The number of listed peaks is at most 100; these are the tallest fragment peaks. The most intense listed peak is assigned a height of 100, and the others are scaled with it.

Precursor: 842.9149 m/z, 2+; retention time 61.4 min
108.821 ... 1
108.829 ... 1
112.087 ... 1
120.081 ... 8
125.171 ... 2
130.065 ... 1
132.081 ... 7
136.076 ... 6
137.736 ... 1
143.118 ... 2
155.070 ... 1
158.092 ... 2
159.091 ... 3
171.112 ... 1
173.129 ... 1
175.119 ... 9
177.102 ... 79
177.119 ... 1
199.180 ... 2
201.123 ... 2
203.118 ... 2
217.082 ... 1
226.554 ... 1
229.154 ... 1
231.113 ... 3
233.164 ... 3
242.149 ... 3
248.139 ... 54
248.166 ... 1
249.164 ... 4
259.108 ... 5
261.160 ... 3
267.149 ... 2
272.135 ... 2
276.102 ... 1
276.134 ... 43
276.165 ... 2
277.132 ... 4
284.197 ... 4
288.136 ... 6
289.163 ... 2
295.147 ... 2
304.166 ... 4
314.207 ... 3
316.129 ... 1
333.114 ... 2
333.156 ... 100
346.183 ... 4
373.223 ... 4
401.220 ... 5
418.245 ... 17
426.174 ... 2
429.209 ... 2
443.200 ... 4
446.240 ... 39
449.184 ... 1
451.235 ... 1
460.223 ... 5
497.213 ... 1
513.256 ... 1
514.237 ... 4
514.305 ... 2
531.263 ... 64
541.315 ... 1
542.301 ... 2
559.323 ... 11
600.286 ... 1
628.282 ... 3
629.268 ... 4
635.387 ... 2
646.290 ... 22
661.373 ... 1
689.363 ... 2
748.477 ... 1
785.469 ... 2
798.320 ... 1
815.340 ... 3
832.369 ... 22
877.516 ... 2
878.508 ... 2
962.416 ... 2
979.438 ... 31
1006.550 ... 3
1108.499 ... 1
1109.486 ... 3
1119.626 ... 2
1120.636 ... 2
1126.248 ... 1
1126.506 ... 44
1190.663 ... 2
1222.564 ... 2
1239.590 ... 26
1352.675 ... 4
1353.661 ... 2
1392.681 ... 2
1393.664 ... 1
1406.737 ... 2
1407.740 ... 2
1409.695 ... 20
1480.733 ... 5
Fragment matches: 175.119 y1 +R, 289.163 y2 +N, 346.183 y3 +G, 460.223 y4 +N, 531.263 y5 +A, 646.290 y6 +D, 832.369 y7 +W, 979.438 y8 +F, 1126.506 y9 +F, 1239.590 y10 +L, 1352.675 y11 +L, 1409.695 y12 +G, 1480.733 y13 +A, 276.134 b2 +[+57.0215]-FA, 333.156 b3 +G, 446.240 b4 +L, 559.323 b5 +L, 158.092 y1-17, 272.135 y2-17, 443.200 y4-17, 514.237 y5-17, 628.282 y6-18, 629.268 y6-17, 815.340 y7-17, 962.416 y8-17, 1108.499 y9-18, 1109.486 y9-17, 1222.564 y10-17, 1392.681 y12-17, 541.315 b5-18, 177.102 a1, 248.139 a2, 418.245 a4, 143.118 internal GL-28, 171.112 internal GL, 233.164 internal LF-28, 242.149 internal AGL, 261.160 internal LF, 284.197 internal GLL, 449.184 internal FWD, 112.087 imm. R-17, 120.081 imm. F, 159.091 imm. W
Ranking:
1) [+57.0215]-FAGLLFFWDANGNR (moderate, 80%)
Neutral mass: 1683.815 Da

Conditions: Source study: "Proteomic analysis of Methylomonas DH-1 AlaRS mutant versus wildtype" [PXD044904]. Sample organism: Methylomonas sp. The sample: strain: DH-1; material: cells; medium: nitrate mineral salts medium with 20% methane. Protein cleavage by trypsin. Setup: Q Exactive Plus, HCD.